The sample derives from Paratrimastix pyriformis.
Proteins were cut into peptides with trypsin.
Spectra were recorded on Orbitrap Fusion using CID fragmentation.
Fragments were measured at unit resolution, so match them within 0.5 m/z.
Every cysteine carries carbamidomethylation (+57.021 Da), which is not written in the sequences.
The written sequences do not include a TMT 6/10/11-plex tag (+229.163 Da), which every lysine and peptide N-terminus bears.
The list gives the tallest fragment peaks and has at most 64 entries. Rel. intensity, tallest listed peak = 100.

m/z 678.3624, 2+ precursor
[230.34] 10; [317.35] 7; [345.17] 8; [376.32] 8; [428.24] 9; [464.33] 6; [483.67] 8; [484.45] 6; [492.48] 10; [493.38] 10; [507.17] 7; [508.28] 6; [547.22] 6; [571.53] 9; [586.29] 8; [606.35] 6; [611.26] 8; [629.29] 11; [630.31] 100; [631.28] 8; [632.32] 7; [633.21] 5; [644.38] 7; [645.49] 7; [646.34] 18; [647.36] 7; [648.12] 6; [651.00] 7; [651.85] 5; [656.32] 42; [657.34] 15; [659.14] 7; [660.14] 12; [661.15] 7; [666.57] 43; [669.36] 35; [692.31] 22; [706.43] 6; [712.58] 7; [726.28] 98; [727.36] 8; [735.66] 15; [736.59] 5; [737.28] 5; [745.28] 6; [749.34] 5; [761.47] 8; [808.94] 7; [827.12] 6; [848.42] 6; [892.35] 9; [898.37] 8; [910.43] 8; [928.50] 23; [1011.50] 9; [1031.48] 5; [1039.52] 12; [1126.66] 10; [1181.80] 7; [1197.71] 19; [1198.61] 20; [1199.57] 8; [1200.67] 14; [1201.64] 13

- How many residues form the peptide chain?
  10 amino acid residues.

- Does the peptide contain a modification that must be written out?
  No, none.

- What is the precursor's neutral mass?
  1354.710 Da [(m/z − 1.00728) × 2].

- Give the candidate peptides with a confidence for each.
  {"SFFDTTPVGR": 0.99}

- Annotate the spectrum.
  428.24 (y4); 630.31 (y6); 745.28 (y7); 892.35 (y8); 1039.52 (y9); 464.33 (b2); 611.26 (b3); 726.28 (b4); 928.50 (b6); 910.43 (b6-18); 669.36 (parent-18^2); 631.28 (y6 iso1)

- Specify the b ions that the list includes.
  b2, b3, b4 and b6.